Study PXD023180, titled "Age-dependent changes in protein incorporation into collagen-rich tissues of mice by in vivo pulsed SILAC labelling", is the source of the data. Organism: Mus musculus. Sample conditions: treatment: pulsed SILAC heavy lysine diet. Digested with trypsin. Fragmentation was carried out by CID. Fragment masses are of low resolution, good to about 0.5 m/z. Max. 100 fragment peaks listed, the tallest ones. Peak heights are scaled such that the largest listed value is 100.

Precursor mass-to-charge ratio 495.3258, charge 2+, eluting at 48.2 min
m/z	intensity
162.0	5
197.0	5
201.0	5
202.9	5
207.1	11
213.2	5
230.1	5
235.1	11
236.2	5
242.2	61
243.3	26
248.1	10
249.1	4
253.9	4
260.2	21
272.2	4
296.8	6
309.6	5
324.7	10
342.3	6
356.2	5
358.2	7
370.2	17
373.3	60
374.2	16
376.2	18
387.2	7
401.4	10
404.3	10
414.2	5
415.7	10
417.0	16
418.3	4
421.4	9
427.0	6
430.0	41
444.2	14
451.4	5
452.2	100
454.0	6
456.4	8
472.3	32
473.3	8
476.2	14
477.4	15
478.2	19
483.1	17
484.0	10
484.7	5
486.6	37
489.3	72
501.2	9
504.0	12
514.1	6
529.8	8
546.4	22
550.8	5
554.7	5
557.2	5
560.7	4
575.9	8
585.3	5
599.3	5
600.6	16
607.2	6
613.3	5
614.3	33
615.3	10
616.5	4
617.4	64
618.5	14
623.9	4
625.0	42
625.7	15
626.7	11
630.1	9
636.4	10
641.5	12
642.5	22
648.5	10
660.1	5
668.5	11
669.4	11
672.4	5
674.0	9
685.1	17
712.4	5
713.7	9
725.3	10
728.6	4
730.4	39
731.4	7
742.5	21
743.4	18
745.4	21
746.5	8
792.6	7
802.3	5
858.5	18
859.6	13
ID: LK[+6.0201]QIGALQL, 0.99
PTMs: a heavy SILAC label on K2
Chemical formula: C39[13C]6H82N12O12
Theoretical neutral mass: 988.6376 Da
Matched intensity: 45%
Bonds covered: 7 of 8
Observed mass: 988.637 Da
Residues whose order the peaks leave open: L1-K2
Ions assigned:
b4 489.3
b6 617.4
y2-H2O 242.2
y3 373.3
b8++ 430.0
b7 730.4
parent-H2O++ 486.6
y6 614.3
b4-NH3 472.3
b5 546.4
y2 260.2
y7 742.5
b3 376.2
b8 858.5
y3 M+1 374.2
y4 444.2
b6 M+1 618.5
b2 248.1
y6 M+1 615.3
y5 501.2
b4-NH3 M+1 473.3
b7 M+1 731.4
b3-H2O 358.2
b7-H2O 712.4
b2-H2O 230.1
b6-H2O 599.3
y3-NH3 356.2